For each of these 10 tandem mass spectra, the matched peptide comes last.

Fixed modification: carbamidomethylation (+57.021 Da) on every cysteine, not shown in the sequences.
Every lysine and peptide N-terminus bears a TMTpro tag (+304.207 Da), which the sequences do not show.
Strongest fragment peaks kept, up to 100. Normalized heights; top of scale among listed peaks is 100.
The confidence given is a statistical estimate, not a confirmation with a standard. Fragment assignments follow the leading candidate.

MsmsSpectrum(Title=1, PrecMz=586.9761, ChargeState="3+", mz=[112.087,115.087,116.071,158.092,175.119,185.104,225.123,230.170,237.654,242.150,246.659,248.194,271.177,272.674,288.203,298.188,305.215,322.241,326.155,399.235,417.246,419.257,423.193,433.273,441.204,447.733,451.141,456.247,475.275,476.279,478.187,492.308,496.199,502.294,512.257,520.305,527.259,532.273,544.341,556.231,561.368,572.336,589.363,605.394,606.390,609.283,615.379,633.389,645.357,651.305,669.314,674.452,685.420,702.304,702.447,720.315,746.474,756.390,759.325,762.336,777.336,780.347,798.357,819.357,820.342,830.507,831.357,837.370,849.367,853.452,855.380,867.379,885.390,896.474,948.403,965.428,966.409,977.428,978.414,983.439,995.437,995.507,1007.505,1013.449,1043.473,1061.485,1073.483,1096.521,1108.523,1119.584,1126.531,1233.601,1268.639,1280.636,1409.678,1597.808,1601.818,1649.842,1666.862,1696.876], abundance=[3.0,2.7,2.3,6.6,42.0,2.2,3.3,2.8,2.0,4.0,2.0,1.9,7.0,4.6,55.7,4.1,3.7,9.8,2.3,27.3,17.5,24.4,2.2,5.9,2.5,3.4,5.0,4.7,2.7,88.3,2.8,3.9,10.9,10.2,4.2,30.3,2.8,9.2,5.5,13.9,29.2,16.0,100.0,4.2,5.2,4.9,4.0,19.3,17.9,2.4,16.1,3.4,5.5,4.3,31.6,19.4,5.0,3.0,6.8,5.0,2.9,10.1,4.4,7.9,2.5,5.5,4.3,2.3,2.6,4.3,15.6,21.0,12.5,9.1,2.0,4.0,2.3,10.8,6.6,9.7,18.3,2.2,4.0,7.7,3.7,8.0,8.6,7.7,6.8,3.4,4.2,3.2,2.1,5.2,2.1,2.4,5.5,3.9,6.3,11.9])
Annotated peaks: 175.12 y1 +R; 288.20 y2 +L; 417.25 y3 +E; 556.23 y4 +D[Cation:Al]; 669.31 y5 +L; 798.36 y6 +E; 885.39 y7 +S; 1013.45 y8 +Q; 1126.53 y9 +L; 419.26 b1 +N; 520.31 b2 +T; 633.39 b3 +L; 746.47 b4 +L; 158.09 y1-NH3; 271.18 y2-NH3; 399.24 y3-H2O; 651.31 y5-H2O; 326.16 y5-H2O++; 780.35 y6-H2O; 867.38 y7-H2O; 995.44 y8-H2O; 1108.52 y9-H2O; 502.29 b2-H2O; 615.38 b3-H2O; 492.31 a2; 605.39 a3; 112.09 imm. R-NH3; 305.22 cleaved tag
Candidate sequences:
1) NTLLQSELDELR with an aluminium ion in place of three protons (+23.958 Da); the site is not settled [90%]

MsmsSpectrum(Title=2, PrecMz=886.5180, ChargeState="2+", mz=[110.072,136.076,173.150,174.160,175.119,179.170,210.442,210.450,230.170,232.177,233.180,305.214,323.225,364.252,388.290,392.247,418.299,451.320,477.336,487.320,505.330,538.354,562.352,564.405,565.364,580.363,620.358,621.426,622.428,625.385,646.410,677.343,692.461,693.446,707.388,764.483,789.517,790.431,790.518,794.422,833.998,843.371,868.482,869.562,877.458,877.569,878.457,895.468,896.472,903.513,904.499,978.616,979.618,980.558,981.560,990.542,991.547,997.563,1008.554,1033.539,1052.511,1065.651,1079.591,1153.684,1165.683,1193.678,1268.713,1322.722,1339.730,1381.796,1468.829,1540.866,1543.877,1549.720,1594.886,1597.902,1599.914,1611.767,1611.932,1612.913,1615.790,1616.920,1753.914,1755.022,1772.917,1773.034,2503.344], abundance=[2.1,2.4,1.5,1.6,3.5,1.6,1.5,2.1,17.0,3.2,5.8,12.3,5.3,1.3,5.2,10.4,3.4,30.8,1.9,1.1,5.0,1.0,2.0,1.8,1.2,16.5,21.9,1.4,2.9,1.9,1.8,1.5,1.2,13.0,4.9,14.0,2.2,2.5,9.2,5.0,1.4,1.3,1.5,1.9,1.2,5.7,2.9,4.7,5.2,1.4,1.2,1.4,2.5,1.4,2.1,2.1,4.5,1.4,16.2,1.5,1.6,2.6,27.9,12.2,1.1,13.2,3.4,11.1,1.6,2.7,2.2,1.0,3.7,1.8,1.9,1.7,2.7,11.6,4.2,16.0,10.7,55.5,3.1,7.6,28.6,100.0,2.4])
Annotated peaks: 451.32 y1 +K; 580.36 y2 +E; 693.45 y3 +I; 764.48 y4 +A; 877.57 y5 +L; 978.62 y6 +T; 1065.65 y7 +S; 392.25 b1 +S; 505.33 b2 +L; 620.36 b3 +D; 707.39 b4 +S; 794.42 b5 +S; 895.47 b6 +T; 1008.55 b7 +L; 1079.59 b8 +A; 562.35 y2-H2O; 487.32 b2-H2O; 877.46 b6-H2O; 990.54 b7-H2O; 364.25 a1; 477.34 a2; 980.56 a7; 305.21 cleaved tag; 896.47 b6 isotope
Candidate sequences:
1) SLDSSTLAIEK [99%]
Elemental formula: C65[13C]14H136N14[15N]4O26
Cleavage: one end was not made by the enzyme

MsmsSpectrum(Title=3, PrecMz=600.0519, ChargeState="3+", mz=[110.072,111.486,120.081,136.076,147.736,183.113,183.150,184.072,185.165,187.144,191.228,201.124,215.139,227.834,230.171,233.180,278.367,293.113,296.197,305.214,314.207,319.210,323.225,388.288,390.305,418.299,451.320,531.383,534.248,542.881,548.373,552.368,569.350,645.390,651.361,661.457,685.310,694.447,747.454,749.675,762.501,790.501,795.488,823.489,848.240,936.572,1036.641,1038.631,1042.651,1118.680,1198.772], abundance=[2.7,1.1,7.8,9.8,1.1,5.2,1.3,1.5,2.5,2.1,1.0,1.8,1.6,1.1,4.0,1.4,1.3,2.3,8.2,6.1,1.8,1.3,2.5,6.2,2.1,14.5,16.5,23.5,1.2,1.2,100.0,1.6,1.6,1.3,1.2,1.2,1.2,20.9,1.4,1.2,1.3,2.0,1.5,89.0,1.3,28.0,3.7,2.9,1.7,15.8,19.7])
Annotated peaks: 451.32 y1 +K; 548.37 y2 +P; 661.46 y3 +I; 762.50 y4 +T; 418.30 b1 +L; 531.38 b2 +L; 694.45 b3 +Y; 823.49 b4 +E; 936.57 b5 +L; 1118.68 b7-H2O; 390.31 a1; 795.49 a4; 183.11 internal-VT-H2O; 187.14 internal-TI-CO; 201.12 internal-VT; 215.14 internal-TI; 293.11 internal-YE; 296.20 internal-LVT-H2O; 314.21 internal-LVT; 136.08 imm. Y; 305.21 cleaved tag
Candidate sequences:
1) LLYELVTIPK via the M+1 peak [99%]
Elemental formula: C74[13C]14H147N13[15N]4O21

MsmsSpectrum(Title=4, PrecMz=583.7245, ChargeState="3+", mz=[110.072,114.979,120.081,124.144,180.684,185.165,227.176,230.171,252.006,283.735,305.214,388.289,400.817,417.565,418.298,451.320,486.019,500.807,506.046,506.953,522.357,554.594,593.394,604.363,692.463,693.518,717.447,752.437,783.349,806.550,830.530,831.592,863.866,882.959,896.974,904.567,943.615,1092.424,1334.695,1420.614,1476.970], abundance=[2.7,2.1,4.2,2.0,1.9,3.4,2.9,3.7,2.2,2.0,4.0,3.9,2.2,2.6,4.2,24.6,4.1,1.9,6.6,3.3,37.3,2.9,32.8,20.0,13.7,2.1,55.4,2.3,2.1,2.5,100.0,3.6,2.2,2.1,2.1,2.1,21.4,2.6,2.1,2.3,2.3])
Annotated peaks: 451.32 y1 +K; 522.36 y2 +A; 593.39 y3 +A; 692.46 y4 +V; 418.30 b1 +I; 604.36 b3 +GE; 717.45 b4 +I; 830.53 b5 +L; 943.62 b6 +I; 227.18 internal-IL; 305.21 cleaved tag
Candidate sequences:
1) IGEILILVAAK via the M+1 peak [99%]
Elemental formula: C70[13C]14H148N14[15N]4O20

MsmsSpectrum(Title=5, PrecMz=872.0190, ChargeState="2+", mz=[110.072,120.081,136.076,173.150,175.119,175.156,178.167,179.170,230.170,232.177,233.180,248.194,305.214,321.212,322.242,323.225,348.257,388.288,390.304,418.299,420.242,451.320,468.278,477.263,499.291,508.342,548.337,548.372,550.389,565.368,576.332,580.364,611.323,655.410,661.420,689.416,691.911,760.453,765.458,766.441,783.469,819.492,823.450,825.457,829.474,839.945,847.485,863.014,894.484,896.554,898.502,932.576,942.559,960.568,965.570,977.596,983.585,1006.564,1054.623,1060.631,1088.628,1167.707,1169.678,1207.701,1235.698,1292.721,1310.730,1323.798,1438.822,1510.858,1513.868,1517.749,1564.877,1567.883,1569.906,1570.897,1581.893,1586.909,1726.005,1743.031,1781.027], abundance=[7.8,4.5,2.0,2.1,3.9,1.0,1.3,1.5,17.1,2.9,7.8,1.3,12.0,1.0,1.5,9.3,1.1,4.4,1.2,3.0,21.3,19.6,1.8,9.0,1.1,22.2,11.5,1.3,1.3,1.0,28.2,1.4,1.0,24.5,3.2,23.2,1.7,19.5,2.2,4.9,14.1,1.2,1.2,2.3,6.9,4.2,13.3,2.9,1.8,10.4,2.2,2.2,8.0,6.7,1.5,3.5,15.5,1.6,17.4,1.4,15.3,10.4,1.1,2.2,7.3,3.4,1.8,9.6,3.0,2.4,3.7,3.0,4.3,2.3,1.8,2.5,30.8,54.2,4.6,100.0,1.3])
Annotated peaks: 451.32 y1 +K; 508.34 y2 +G; 655.41 y3 +F; 783.47 y4 +Q; 896.55 y5 +L; 983.59 y6 +S; 1054.62 y7 +A; 1167.71 y8 +I; 1323.80 y10 +GV; 420.24 b1 +N[Deamidated]; 477.26 b2 +G; 576.33 b3 +V; 689.42 b4 +I; 760.45 b5 +A; 847.49 b6 +S; 960.57 b7 +L; 1088.63 b8 +Q; 1235.70 b9 +F; 1292.72 b10 +G; 765.46 y4-H2O; 766.44 y4-NH3; 965.57 y6-H2O; 829.47 b6-H2O; 942.56 b7-H2O; 548.34 a3; 661.42 a4; 819.49 a6; 932.58 a7; 1060.63 a8; 1207.70 a9; 863.01 precursor-H2O++; 1743.03 precursor; 120.08 imm. F; 305.21 cleaved tag
Candidate sequences:
1) N[Deamidated]GVIASLQFGK [99%]
Elemental formula: C67[13C]14H133N15[15N]4O22

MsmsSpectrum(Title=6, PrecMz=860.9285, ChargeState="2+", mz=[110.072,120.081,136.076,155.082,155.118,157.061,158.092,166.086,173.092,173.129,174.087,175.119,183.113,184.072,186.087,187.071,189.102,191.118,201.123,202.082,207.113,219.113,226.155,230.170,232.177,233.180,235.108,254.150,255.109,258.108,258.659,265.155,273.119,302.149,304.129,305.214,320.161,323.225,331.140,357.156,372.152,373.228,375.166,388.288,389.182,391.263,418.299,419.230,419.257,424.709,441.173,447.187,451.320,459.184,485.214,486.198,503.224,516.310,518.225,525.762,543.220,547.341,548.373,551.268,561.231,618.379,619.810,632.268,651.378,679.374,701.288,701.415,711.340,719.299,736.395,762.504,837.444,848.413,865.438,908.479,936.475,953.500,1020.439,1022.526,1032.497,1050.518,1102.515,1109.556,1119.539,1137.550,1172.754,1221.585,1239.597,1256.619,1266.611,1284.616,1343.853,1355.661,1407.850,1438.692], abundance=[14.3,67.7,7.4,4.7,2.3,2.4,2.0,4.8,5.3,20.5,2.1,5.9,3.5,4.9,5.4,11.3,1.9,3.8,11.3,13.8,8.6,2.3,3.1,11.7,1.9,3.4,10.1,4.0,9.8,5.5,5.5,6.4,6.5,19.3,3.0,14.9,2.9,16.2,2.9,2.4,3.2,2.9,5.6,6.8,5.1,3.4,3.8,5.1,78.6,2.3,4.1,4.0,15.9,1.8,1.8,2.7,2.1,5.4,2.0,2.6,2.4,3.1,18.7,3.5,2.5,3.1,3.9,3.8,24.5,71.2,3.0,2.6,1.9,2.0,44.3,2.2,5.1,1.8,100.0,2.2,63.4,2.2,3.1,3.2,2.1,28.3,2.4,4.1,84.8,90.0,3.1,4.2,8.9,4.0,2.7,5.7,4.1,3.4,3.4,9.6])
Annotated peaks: 166.09 y1 +F; 265.16 y2 +V; 419.26 b1 +N; 516.31 b2 +P; 679.37 b3 +Y; 736.40 b4 +G; 865.44 b5 +E; 936.48 b6 +A; 1050.52 b7 +N; 1137.55 b8 +S; 1284.62 b9 +F; 1355.66 b10 +A; 419.23 y4-H2O; 848.41 b5-NH3; 1119.54 b8-H2O; 1266.61 b9-H2O; 1438.69 b11-H2O; 391.26 a1; 651.38 a3; 837.44 a5; 908.48 a6; 1022.53 a7; 1109.56 a8; 1256.62 a9; 155.08 internal-AT-H2O; 158.09 internal-AN-CO; 173.09 internal-AT; 173.13 internal-TV-CO; 174.09 internal-NS-CO; 183.11 internal-TV-H2O; 184.07 internal-NS-H2O; 186.09 internal-AN; 187.07 internal-GE; 191.12 internal-FA-CO; 201.12 internal-TV; 202.08 internal-NS; 207.11 internal-SF-CO; 219.11 internal-FA; 235.11 internal-SF; 255.11 internal-ANS-H2O; 258.11 internal-GEA; 273.12 internal-ANS; 302.15 internal-FAT-H2O; 320.16 internal-FAT; 372.15 internal-GEAN; 447.19 internal-PYGE; 518.23 internal-PYGEA; 632.27 internal-PYGEAN; 120.08 imm. F; 136.08 imm. Y; 305.21 cleaved tag
Candidate sequences:
1) NPYGEANSFATVF [99%]
Elemental formula: C73[13C]7H114N16[15N]2O24
Cleavage: one end was not made by the enzyme

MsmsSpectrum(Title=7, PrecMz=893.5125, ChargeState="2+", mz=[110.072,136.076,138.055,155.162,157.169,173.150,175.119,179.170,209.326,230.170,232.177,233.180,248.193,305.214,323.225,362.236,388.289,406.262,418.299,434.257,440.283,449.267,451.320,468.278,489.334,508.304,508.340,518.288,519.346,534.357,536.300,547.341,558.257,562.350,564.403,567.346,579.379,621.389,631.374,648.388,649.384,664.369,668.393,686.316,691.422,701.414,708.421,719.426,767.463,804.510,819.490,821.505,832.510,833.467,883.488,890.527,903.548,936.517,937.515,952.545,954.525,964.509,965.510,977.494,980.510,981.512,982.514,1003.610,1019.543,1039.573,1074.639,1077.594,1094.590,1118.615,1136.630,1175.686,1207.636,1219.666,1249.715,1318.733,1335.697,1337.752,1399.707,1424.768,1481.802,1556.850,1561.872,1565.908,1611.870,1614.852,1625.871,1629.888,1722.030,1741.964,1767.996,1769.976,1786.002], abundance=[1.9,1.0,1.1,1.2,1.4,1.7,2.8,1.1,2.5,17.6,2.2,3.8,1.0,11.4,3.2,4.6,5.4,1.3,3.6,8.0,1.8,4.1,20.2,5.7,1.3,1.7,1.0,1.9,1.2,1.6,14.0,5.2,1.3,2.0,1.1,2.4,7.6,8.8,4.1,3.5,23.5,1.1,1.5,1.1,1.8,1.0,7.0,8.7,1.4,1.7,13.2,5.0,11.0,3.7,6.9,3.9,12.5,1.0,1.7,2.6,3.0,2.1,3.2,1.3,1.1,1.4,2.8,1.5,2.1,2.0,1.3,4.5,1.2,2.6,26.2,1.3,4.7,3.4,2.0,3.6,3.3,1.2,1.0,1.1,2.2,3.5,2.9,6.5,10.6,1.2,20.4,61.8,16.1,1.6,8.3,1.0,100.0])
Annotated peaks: 451.32 y1 +K; 579.38 y2 +Q; 708.42 y3 +E; 821.51 y4 +L; 952.55 y5 +M; 1039.57 y6 +S; 1136.63 y7 +P; 1249.72 y8 +L; 362.24 b1 +G; 449.27 b2 +S; 536.30 b3 +S; 649.38 b4 +L; 833.47 b6 +PS; 964.51 b7 +M; 1077.59 b8 +L; 562.35 y2-NH3; 1118.62 y7-H2O; 1318.73 y9-H2O; 518.29 b3-H2O; 631.37 b4-H2O; 508.30 a3; 621.39 a4; 936.52 a7; 558.26 internal-PSMLE; 686.32 internal-PSMLEQ; 305.21 cleaved tag; 937.52 a7 isotope; 965.51 b7 isotope
Candidate sequences:
1) GSSLPSMLEQK via the M+1 peak [99%]
Elemental formula: C65[13C]14H135N15[15N]4O24S

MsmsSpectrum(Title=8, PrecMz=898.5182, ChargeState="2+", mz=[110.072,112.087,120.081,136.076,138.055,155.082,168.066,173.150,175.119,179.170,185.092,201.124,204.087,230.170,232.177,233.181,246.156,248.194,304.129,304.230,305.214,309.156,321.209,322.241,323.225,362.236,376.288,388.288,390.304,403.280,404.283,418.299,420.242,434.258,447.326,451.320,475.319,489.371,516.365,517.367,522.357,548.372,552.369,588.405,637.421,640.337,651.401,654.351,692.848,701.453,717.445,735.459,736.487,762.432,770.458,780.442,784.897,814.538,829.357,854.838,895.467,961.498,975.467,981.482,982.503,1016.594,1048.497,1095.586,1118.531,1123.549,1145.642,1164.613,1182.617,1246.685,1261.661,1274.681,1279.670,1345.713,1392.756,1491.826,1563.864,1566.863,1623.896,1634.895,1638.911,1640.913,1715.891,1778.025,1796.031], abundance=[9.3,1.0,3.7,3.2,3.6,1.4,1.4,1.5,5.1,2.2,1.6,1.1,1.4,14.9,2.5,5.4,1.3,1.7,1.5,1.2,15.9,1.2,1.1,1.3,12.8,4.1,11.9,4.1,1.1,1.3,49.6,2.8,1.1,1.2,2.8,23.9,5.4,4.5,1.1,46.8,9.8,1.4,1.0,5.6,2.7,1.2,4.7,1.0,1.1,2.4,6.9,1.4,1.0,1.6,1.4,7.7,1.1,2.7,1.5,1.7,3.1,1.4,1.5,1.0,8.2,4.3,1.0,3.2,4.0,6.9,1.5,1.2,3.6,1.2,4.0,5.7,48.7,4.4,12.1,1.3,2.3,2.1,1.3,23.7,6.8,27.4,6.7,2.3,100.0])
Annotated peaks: 451.32 y1 +K; 522.36 y2 +A; 651.40 y3 +E; 780.44 y4 +E; 895.47 y5 +D; 982.50 y6 +S; 1095.59 y7 +L; 1182.62 y8 +S; 1279.67 y9 +P; 640.34 y9++; 1392.76 y10 +I; 404.28 b1 +V; 517.37 b2 +I; 701.45 b4 +PS; 814.54 b5 +L; 1016.59 b7 +SD; 1145.64 b8 +E; 1274.68 b9 +E; 1345.71 b10 +A; 762.43 y4-H2O; 1164.61 y8-H2O; 1261.66 y9-H2O; 376.29 a1; 489.37 a2; 1246.69 a9; 1796.03 precursor; 185.09 internal-PS; 201.12 internal-SL; 305.21 cleaved tag
Candidate sequences:
1) VIPSLSDEEAK [99%]
Elemental formula: C67[13C]14H136N14[15N]4O26
Cleavage: one end was not made by the enzyme

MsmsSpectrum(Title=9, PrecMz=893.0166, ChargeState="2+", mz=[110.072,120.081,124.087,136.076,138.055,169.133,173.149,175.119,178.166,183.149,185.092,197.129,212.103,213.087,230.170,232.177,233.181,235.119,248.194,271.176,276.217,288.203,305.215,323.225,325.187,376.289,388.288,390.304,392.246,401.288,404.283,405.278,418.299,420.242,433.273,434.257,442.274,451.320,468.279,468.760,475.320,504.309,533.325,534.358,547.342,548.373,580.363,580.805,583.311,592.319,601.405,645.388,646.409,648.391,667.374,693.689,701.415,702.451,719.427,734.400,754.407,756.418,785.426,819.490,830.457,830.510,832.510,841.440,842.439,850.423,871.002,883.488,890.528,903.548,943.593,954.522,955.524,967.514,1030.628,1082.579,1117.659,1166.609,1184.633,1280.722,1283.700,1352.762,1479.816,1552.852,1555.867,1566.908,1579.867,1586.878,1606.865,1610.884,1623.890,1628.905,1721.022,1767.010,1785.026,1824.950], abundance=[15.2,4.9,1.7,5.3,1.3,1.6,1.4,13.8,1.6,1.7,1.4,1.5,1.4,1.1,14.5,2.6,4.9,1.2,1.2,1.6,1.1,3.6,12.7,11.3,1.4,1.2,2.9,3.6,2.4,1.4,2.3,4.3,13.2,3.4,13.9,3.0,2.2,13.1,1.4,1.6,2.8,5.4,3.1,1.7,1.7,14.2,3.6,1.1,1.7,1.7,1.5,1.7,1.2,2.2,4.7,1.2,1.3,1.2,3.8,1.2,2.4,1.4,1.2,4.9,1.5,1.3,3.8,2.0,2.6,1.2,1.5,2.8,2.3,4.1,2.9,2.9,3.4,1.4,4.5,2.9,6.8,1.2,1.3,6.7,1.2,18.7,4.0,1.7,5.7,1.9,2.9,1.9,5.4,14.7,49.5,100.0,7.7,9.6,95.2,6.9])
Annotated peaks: 175.12 y1 +R; 288.20 y2 +L; 401.29 y3 +L; 601.41 y5 +VT; 702.45 y6 +T; 830.51 y7 +Q; 943.59 y8 +L; 1030.63 y9 +S; 1117.66 y10 +S; 1280.72 y11 +Y; 433.27 b1 +Q; 504.31 b2 +A; 667.37 b3 +Y; 754.41 b4 +S; 841.44 b5 +S; 954.52 b6 +L; 1082.58 b7 +Q; 271.18 y2-NH3; 1166.61 b8-NH3; 405.28 a1; 136.08 imm. Y; 305.22 cleaved tag; 842.44 b5 isotope; 955.52 b6 isotope
Candidate sequences:
1) QAYSSLQTVTLLR via the M+1 peak [90%]
Elemental formula: C73[13C]7H135N19[15N]2O24

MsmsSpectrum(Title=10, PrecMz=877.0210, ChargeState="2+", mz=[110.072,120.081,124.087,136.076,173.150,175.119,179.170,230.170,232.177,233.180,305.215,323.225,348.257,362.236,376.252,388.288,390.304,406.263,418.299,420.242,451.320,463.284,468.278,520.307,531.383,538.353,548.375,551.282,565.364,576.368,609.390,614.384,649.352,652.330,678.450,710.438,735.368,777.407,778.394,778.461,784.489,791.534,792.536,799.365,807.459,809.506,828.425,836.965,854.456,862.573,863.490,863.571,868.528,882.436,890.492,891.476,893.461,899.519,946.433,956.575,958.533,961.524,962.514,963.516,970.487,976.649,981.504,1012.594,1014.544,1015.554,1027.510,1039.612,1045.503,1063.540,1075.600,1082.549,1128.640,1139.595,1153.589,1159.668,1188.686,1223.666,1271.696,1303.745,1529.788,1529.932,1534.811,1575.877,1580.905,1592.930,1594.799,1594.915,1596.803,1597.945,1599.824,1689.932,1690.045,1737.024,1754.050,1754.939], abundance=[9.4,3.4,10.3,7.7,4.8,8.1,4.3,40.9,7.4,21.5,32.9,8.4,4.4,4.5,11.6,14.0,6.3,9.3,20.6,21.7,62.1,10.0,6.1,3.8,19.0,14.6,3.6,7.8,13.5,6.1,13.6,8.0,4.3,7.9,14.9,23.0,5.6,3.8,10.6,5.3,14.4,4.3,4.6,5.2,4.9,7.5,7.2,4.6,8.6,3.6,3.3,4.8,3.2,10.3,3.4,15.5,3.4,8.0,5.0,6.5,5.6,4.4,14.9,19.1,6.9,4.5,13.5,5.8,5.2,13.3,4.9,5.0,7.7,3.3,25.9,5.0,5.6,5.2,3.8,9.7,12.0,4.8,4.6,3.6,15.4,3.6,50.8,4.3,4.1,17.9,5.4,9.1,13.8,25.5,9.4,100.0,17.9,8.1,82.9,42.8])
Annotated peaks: 451.32 y1 +K; 565.36 y2 +N; 678.45 y3 +I; 791.53 y4 +I; 862.57 y5 +A; 406.26 b1 +T; 520.31 b2 +N; 649.35 b3 +Q[Deamidated]; 778.39 b4 +E; 891.48 b5 +L; 962.51 b6 +A; 1075.60 b7 +I; 1188.69 b8 +I; 305.22 cleaved tag
Candidate sequences:
1) TNQ[Deamidated]ELAIINK [90%]
2) TN[Deamidated]QELAIINK [10%]
The site of the modification is ambiguous.
Elemental formula: C65[13C]14H135N15[15N]4O24

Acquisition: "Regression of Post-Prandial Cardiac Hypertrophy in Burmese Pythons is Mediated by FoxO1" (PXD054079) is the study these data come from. The origin of the sample is Python bivittatus. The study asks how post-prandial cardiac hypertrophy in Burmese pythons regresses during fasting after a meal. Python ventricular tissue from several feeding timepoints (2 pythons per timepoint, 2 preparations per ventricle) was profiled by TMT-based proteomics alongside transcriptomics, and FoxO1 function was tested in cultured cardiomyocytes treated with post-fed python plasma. Digested with trypsin. The instrument was Q Exactive HF-X. Peaks come from MaxQuant's processed lists, in which most multiply charged fragments are given as 1+.